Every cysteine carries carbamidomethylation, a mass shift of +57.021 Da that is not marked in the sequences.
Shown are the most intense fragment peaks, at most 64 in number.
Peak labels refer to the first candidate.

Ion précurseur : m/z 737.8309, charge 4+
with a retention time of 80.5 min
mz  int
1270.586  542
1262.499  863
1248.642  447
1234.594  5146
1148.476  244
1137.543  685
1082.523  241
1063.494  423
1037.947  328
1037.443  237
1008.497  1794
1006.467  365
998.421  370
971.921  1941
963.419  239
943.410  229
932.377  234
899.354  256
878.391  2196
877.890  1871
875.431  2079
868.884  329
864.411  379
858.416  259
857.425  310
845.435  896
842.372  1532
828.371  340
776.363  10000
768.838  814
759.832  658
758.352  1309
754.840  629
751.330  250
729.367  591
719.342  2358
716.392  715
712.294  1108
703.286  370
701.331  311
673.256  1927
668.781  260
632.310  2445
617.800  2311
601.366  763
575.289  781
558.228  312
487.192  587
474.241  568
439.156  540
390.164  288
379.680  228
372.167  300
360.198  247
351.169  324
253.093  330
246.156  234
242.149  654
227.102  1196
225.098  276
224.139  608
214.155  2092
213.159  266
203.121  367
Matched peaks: [(225.098, "internal-SH"), (227.102, "internal-PE"), (246.156, "y2"), (253.093, "internal-HD"), (351.169, "y7-H2O++"), (360.198, "y3"), (372.167, "b3"), (379.680, "y8-H2O++"), (439.156, "internal-HDAD"), (474.241, "y4"), (487.192, "b4"), (558.228, "b5"), (575.289, "y5"), (632.310, "y6"), (668.781, "b12++"), (673.256, "b6"), (701.331, "y7-H2O"), (703.286, "b13-H2O++"), (712.294, "b13++"), (719.342, "y7"), (758.352, "y8-H2O"), (759.832, "b14-H2O++"), (768.838, "b14++"), (776.363, "y8"), (842.372, "b15++"), (857.425, "y9-H2O"), (868.884, "b16-H2O++"), (875.431, "y9"), (877.890, "b16++"), (878.391, "b16++ iso1"), (899.354, "b8"), (943.410, "b17++"), (971.921, "b18++"), (998.421, "b9"), (1006.467, "y10"), (1037.443, "b19++"), (1037.947, "b19++ iso1"), (1063.494, "y11")]
Proposed sequence: FSHDADPEVSHNSIFAMGMVGSGTNNAR
Certainty: 99%
Calculated mass: 2947.2977 Da
Precursor mass error: -1.1 ppm
Share of listed intensity explained: 65%
Observed mass: 2947.294 Da
Residues whose order the peaks leave open: F1-H3, P7-E8, S10-N12, A27-R28

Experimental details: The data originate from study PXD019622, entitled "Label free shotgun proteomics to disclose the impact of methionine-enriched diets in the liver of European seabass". This sample is of Dicentrarchus labrax origin. The sample: material: liver; time: 85 days of feeding. The digestion used trypsin. The experiment used Q Exactive as its mass spectrometer.